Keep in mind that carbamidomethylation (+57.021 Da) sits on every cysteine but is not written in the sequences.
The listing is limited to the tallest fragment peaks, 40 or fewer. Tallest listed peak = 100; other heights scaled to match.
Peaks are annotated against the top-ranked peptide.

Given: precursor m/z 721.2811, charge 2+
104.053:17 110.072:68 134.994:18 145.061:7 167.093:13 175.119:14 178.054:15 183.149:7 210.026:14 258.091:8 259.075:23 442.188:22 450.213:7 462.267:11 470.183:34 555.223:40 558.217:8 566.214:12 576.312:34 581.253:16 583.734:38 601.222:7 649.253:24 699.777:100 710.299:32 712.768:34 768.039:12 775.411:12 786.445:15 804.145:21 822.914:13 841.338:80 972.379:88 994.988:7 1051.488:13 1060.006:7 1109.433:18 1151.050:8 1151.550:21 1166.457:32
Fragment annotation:
  104.053 immonium M
  110.072 immonium H
  145.061 b1
  175.119 y1
  258.091 b2-H2O
  442.188 a4
  450.213 y4
  470.183 b4
  555.223 y9++
  581.253 y5
  583.734 y10++
  601.222 b5
  649.253 y11++
  710.299 y6
  712.768 precursor-NH3++
  841.338 y7
  972.379 y8
  1109.433 y9
  1166.457 y10
Match: (+43.01)-TMGHMMEMMGSR
Estimated confidence: 0.99
Intensity explained: 60%
Bonds covered: 9 of 11
Precursor neutral mass: 1440.548 Da
Residues whose order the peaks leave open: M9-S11

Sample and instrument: The sample is from Homo sapiens. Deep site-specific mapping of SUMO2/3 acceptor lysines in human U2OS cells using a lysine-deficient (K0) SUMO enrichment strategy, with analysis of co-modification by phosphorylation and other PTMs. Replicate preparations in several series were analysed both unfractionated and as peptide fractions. The sample: strain: U2OS; material: cells; method: Q Exactive HF; fraction: F5. The method of fragmentation was HCD.